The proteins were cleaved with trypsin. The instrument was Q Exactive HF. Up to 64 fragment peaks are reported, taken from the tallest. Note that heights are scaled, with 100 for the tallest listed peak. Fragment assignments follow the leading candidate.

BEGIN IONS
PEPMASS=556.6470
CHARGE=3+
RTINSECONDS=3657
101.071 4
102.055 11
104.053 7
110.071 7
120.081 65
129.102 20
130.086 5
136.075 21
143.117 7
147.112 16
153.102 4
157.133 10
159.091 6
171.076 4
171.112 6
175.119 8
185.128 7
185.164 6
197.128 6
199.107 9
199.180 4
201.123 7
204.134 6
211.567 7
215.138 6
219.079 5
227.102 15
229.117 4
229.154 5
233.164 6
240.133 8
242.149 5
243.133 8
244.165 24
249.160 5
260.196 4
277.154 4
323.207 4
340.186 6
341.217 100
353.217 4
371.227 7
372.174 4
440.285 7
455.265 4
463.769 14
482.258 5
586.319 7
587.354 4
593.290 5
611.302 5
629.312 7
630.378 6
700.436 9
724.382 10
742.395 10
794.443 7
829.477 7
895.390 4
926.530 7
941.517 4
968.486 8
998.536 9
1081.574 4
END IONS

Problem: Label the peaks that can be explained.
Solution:
ion	m/z
y1	147.112
y2	244.165
y3	341.217
y3^2+	171.112
y4	440.285
y5	587.354
y6	700.436
y7	829.477
y8	926.530
y8^2+	463.769
b3	371.227
b5	629.312
b6	742.395
b8	968.486
b9	1081.574
y1-18	129.102
y1-17	130.086
y3-18	323.207
b2-18	240.133
b3-18	353.217
b4-18	482.258
b5-18	611.302
b6-18	724.382
a1	102.055
int VP	197.128
int PQ[+0.9840]-28	199.107
int LE-28	215.138
int PQ[+0.9840]	227.102
int LE	243.133
int ELP	340.186
int LEE	372.174
int PQ[+0.9840]IFV	586.319
imm. F	120.081

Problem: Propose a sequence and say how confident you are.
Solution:
1. EKLEELPQ[+0.9840]IFVPPK	near certain, 99%

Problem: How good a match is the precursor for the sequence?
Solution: Theoretical m/z 556.6467; mass error +0.6 ppm.

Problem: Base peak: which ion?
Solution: m/z 341.217 represents y3, namely the last 3 residues (PPK), charge 1+.

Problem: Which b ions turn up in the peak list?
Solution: b3, b5, b6, b8 and b9.